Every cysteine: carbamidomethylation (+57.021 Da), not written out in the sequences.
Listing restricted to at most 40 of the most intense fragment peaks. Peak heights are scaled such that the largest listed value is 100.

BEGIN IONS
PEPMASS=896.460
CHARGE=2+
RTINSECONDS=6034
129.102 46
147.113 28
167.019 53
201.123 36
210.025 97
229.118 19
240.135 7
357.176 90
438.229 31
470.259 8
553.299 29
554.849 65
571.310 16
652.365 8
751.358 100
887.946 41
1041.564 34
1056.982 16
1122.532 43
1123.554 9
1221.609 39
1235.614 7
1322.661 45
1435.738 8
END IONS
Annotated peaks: y(1) +K = 147.113, y(3) +YQ = 438.229, y(6) +PTD = 751.358, y(9) +NKE = 1122.532, y(10) +V = 1221.609, y(11) +T = 1322.661, y(12) +L = 1435.738, b(2) +DL = 229.118, b(3) +Q = 357.176, b(4) +L = 470.259, b(5) +T = 571.310, b(9) = 1041.564, y(1)-H2O = 129.102, b(5)-H2O = 553.299, b(6)-H2O = 652.365, a(2) = 201.123, parent-NH3++ = 887.946
Top hit: DLQLTVNKEPTDYQK
Certainty: 0.99
PTMs: none
Calculated mass: 1790.9050 Da
Share of listed intensity explained: 71%
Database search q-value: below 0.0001
Taxon: Pseudomonas putida
Neutral mass: 1790.905 Da

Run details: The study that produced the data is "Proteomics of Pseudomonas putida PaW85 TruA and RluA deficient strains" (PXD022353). This one is from Pseudomonas putida KT2440. Sample conditions: strain: PaW85 (KT2440 isogenic); material: whole cells; genotype: rluA deletion; medium: M9 glucose + casamino acids; time: mid-log phase. Proteolysis: trypsin. The data come from LTQ Orbitrap XL.